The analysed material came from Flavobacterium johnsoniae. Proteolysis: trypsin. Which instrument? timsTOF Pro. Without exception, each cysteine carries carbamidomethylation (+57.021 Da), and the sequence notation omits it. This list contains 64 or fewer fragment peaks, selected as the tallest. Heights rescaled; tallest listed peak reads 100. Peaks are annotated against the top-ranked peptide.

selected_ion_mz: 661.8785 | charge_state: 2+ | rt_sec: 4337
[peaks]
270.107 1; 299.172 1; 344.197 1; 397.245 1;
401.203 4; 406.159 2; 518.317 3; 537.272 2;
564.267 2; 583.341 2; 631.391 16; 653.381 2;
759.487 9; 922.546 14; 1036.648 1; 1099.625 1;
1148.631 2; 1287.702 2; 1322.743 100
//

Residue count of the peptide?
It has 11 residues.

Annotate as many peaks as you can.
b3-H2O 270.11, PFV internal 344.20, b4 401.20, y8^2 518.32, b5 564.27, y5 631.39, y6 759.49, y7 922.55, b10 1148.63, precursor 1322.74

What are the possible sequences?
ASELYKPFVIR [99%]

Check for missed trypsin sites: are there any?
There are none.

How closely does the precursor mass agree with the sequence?
The calculated m/z comes out at 661.8770, for an error of +2.3 ppm.